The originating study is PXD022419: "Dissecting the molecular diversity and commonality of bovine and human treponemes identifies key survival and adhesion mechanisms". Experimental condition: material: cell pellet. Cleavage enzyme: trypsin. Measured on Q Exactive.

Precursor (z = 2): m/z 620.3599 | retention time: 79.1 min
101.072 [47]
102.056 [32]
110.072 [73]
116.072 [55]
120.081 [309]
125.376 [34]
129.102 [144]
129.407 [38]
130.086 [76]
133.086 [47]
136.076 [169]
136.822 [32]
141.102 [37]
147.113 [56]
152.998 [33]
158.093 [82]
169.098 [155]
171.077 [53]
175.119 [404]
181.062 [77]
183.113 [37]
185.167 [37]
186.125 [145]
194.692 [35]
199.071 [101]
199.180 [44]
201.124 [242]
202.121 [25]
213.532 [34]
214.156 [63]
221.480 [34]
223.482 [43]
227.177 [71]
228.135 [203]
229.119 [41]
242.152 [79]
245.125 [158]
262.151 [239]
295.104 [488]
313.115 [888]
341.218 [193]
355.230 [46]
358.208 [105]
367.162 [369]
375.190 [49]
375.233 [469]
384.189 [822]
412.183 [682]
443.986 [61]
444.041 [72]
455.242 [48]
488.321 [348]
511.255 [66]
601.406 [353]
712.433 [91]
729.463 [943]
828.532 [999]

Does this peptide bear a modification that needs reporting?
Yes, it carries cyclisation to pyroglutamate on the N-terminus.

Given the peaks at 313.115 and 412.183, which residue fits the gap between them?
The gap equals 99.068 and corresponds to valine (V), which has a residue mass of 99.068.

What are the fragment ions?
175.12 y_1 | 262.15 y_2 | 375.23 y_3 | 488.32 y_4 | 601.41 y_5 | 729.46 y_6 | 828.53 y_7 | 199.07 b_2 | 313.12 b_3 | 412.18 b_4 | 511.26 b_5 | 158.09 y_1-NH3 | 245.13 y_2-NH3 | 358.21 y_3-NH3 | 712.43 y_6-NH3 | 181.06 b_2-H2O | 295.10 b_3-H2O | 171.08 a_2 | 384.19 a_4 | 183.11 internal LS-H2O | 199.18 internal LI-CO | 201.12 internal LS | 214.16 internal QL-CO | 227.18 internal LI | 228.14 internal VQ | 242.15 internal QL | 341.22 internal VQL | 101.07 Imm-Q

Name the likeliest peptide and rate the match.
(pyro)-QSNVVQLILSR 99%

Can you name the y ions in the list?
y1, y2, y3, y4, y5, y6 and y7.

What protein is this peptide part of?
Transcription termination/antitermination protein NusA (nusA, A0AA87TFX8, Treponema medium), residues 188 to 198.

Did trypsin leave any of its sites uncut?
Zero.

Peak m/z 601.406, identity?
At m/z 601.406: y_5, corresponding to the last 5 residues (LILSR), charge 1+.